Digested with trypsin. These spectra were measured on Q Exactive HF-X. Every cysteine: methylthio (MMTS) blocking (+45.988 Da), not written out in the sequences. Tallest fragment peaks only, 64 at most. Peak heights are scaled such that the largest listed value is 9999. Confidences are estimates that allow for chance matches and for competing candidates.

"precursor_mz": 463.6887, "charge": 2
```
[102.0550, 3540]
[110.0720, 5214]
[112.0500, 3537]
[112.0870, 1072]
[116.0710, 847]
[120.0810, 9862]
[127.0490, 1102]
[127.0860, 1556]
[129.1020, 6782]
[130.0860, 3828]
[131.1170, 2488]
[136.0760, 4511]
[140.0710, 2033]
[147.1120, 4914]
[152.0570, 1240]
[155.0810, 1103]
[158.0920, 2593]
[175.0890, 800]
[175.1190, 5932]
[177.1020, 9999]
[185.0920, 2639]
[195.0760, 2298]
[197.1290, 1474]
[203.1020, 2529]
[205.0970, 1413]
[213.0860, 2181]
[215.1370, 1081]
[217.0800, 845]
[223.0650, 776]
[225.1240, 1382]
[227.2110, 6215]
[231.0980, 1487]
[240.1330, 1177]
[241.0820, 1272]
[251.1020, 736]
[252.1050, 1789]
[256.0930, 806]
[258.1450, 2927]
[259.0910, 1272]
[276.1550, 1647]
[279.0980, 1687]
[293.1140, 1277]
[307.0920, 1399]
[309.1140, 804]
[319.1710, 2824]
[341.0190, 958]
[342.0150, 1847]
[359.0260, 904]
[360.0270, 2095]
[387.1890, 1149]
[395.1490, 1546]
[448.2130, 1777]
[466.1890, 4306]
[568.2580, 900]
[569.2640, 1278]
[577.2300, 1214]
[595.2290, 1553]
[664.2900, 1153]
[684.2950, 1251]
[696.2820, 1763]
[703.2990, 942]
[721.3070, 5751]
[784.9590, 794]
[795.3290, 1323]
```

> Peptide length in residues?
8 amino acid residues.

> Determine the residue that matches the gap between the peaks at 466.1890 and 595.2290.
The residue mass of glutamate (E) is 129.0426, which matches the gap of 129.0400.

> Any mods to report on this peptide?
Negative.

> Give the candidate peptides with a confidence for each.
  ETTEAACR (prob. 99%)

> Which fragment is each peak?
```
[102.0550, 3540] a1+
[110.0720, 5214] ?
[112.0500, 3537] ?
[112.0870, 1072] imm R-NH3
[116.0710, 847] ?
[120.0810, 9862] ?
[127.0490, 1102] ?
[127.0860, 1556] ?
[129.1020, 6782] ?
[130.0860, 3828] ?
[131.1170, 2488] ?
[136.0760, 4511] ?
[140.0710, 2033] ?
[147.1120, 4914] ?
[152.0570, 1240] ?
[155.0810, 1103] ?
[158.0920, 2593] y1-NH3+
[175.0890, 800] ?
[175.1190, 5932] y1+
[177.1020, 9999] ?
[185.0920, 2639] ?
[195.0760, 2298] ?
[197.1290, 1474] ?
[203.1020, 2529] a2+
[205.0970, 1413] ?
[213.0860, 2181] b2-H2O+
[215.1370, 1081] ?
[217.0800, 845] ?
[223.0650, 776] ?
[225.1240, 1382] ?
[227.2110, 6215] ?
[231.0980, 1487] b2+
[240.1330, 1177] ?
[241.0820, 1272] ?
[251.1020, 736] ?
[252.1050, 1789] ?
[256.0930, 806] ?
[258.1450, 2927] ?
[259.0910, 1272] ?
[276.1550, 1647] ?
[279.0980, 1687] ?
[293.1140, 1277] ?
[307.0920, 1399] y2-NH3+
[309.1140, 804] ?
[319.1710, 2824] ?
[341.0190, 958] ?
[342.0150, 1847] ?
[359.0260, 904] ?
[360.0270, 2095] ?
[387.1890, 1149] ?
[395.1490, 1546] y3+
[448.2130, 1777] ?
[466.1890, 4306] y4+
[568.2580, 900] ?
[569.2640, 1278] ?
[577.2300, 1214] y5-H2O+
[595.2290, 1553] y5+
[664.2900, 1153] ?
[684.2950, 1251] ?
[696.2820, 1763] y6+
[703.2990, 942] ?
[721.3070, 5751] ?
[784.9590, 794] ?
[795.3290, 1323] ?
```

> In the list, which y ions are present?
y1, y3, y4, y5 and y6.

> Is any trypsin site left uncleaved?
No missed cleavages.

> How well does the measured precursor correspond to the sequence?
Error -0.5 ppm vs. calculated m/z 463.6890.